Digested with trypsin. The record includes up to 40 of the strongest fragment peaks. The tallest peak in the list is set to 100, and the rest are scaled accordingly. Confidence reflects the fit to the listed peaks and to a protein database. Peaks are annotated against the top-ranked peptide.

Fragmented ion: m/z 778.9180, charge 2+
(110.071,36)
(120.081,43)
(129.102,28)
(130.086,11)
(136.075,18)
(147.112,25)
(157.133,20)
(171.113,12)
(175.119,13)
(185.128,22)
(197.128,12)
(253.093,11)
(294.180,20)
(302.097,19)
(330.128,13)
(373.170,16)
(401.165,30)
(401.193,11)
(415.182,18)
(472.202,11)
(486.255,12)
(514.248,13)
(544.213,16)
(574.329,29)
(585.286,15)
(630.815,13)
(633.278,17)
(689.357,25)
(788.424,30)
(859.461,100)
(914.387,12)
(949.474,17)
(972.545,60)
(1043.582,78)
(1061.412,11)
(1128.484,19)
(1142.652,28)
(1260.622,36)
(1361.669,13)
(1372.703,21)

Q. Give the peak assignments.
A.
157.133  a2
171.113  internal VA
175.119  y1
185.128  b2
302.097  internal AN[+0.9840]D
330.128  internal N[+0.9840]DV
401.165  internal AN[+0.9840]DV
415.182  b4
486.255  a5
514.248  b5
574.329  y5
585.286  b6
689.357  y6
788.424  y7
859.461  y8
972.545  y9
1043.582  y10
1142.652  y11
1372.703  y13

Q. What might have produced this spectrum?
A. IAN[+0.9840]DVAIAVDQLGTR
Estimated probability: 0.98

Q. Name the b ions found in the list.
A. b2, b4, b5 and b6.

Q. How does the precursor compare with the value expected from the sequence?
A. Theoretical m/z = 778.9176, thus error = +0.6 ppm.

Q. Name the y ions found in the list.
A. y1, y5, y6, y7, y8, y9, y10, y11 and y13.